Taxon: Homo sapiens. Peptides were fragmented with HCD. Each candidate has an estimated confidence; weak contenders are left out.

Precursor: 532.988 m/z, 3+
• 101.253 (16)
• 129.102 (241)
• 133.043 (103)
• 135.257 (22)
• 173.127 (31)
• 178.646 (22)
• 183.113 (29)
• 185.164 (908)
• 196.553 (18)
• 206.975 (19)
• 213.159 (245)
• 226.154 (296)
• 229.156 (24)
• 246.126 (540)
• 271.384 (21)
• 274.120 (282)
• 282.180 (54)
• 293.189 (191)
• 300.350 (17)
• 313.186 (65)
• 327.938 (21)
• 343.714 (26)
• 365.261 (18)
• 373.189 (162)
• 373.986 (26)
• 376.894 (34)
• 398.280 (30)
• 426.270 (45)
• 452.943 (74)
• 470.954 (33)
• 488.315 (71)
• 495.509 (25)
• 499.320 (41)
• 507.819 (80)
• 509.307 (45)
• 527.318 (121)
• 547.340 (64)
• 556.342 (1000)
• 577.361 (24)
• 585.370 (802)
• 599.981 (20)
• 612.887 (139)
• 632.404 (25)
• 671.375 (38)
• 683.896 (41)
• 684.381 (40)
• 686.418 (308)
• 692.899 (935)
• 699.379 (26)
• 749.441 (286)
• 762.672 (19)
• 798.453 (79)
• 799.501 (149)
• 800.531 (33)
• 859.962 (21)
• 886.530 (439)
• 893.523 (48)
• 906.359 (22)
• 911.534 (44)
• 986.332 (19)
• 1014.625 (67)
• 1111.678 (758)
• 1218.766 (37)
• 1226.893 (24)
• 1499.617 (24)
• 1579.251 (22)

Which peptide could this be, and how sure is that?
VIC[+57.0215]IPKSITPSRIL, probability 0.99

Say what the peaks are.
133.043 imm(C(cam)) | 185.164 a(2) | 213.159 b(2) | 226.154 internal PK | 246.126 internal IC[+57.0215]-CO | 274.120 internal IC[+57.0215] | 293.189 y(5)++ | 313.186 internal PKS | 343.714 y(6)++ | 373.189 b(3) | 426.270 internal IPKS | 488.315 y(4) | 507.819 y(9)++ | 527.318 internal PKSIT | 547.340 y(10)-H2O++ | 556.342 y(10)++ | 585.370 y(5) | 612.887 y(11)++ | 683.896 y(12)-H2O++ | 684.381 y(12)-NH3++ | 686.418 y(6) | 692.899 y(12)++ | 749.441 y(13)++ | 798.453 b(7) | 799.501 y(7) | 886.530 y(8) | 893.523 b(8)-H2O | 911.534 b(8) | 1014.625 y(9) | 1111.678 y(10)

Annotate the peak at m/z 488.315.
That's y(4) at m/z 488.315, in other words the last 4 residues (SRIL), charge 1+.

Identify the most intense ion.
At m/z 556.342: y(10)++, corresponding to the last 10 residues (PKSITPSRIL), charge 2+.

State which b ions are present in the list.
b2, b3, b7 and b8.

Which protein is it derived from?
Aldo-keto reductase family 1 member A1 (AKR1A1, P14550), residues 258 to 271.